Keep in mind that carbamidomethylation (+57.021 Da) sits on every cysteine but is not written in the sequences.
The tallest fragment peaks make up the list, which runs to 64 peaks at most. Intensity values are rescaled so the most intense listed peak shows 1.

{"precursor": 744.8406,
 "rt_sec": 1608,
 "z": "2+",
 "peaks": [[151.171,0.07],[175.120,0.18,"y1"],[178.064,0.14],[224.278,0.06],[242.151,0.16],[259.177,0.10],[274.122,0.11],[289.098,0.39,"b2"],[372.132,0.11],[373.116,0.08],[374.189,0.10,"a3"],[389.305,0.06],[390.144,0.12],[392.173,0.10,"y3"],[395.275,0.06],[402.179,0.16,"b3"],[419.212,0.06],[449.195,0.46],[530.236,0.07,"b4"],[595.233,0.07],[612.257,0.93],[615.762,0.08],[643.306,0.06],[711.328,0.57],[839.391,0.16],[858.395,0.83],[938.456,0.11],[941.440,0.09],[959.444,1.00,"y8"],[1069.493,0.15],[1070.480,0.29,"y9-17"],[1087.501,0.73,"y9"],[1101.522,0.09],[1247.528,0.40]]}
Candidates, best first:
* QCLQGPCRPGCR	moderate
Observed mass: 1487.667 Da

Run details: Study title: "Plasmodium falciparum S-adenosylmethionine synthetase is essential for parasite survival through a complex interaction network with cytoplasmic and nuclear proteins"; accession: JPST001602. Sample details: organism: Plasmodium falciparum; strain: NF54; extract: streptavidin pull-down of biotinylated proteins; method: nanoLC-MS/MS Orbitrap Exploris 480 DDA positive mode. Proteins were digested with trypsin. Which fragmentation method? HCD.